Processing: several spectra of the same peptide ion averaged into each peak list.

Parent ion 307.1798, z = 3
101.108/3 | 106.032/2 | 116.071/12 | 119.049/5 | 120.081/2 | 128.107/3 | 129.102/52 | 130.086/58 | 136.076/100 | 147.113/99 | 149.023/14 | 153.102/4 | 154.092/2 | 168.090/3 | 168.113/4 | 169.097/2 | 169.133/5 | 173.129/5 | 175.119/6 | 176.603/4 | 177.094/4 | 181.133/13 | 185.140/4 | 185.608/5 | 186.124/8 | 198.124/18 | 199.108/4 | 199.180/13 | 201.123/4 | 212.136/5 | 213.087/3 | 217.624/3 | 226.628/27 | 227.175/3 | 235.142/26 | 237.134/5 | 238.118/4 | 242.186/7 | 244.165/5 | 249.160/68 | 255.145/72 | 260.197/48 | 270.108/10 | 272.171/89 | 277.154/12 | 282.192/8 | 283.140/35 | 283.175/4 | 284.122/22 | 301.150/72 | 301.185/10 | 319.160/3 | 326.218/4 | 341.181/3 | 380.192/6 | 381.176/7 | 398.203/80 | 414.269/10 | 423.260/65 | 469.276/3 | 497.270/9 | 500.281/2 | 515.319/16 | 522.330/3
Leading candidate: KGDPVYLK (prob. 99%)
Modifications: none | Elemental formula: C43H70N10O12 | Intensity explained: 65% | Bonds covered: 6 of 7
Fragment assignments:
136.076: immonium Y
147.113: y1
398.203: b4
301.150: b3
249.160: internal YL-CO
423.260: y3
130.086: y1-NH3
129.102: y1-H2O
260.197: y2
283.140: b3-H2O
284.122: b3-NH3
277.154: internal YL
270.108: internal GDP
497.270: b5
186.124: b2
242.186: y2-H2O
381.176: b4-NH3
380.192: b4-H2O
212.136: y3^2+
168.113: b2-H2O
213.087: internal DP
101.108: a1
522.330: y4
469.276: a5
169.097: b2-NH3

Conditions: The biological material was derived from Escherichia coli. Peptide fragmentation: HCD.